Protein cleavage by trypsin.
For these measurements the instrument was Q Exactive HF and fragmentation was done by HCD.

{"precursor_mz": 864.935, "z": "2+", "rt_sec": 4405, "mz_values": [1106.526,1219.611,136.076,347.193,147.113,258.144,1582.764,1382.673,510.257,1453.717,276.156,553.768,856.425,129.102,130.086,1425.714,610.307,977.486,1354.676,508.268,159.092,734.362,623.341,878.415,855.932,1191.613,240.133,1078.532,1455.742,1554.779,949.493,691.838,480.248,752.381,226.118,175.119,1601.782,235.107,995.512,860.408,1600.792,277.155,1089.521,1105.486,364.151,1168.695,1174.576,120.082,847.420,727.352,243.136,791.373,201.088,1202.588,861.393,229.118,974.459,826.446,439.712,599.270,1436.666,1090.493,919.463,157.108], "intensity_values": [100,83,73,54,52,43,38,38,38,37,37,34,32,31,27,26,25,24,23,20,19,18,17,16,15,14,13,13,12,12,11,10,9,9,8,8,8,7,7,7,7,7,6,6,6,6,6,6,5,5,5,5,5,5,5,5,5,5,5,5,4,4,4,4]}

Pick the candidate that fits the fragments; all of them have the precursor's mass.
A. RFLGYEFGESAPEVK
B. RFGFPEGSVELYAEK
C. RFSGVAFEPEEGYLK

B

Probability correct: 0.99
Assignments: y1 147.11 | y2 276.16 | y3 347.19 | y4 510.26 | y5 623.34 | y6 752.38 | y9 995.51 | b4 508.27 | b6 734.36 | b7 791.37 | b8 878.42 | b8(2+) 439.71 | b9 977.49 | b10 1106.53 | b10(2+) 553.77 | b11 1219.61 | b11(2+) 610.31 | b12 1382.67 | b12(2+) 691.84 | b13 1453.72 | b13(2+) 727.35 | b14 1582.76 | y1-18 129.10 | y1-17 130.09 | y2-18 258.14 | b8-18 860.41 | b8-17 861.39 | b9-18(2+) 480.25 | b11-17 1202.59 | a9 949.49 | a10 1078.53 | a11 1191.61 | a12 1354.68 | a13 1425.71 | p-18(2+) 855.93 | p-17(2+) 856.43 | AE internal 201.09 | VE internal 229.12 | YA internal 235.11 | EL internal 243.14 | LY internal 277.16 | YAE internal 364.15 | PEGSVE internal 599.27 | immonium F 120.08 | immonium Y 136.08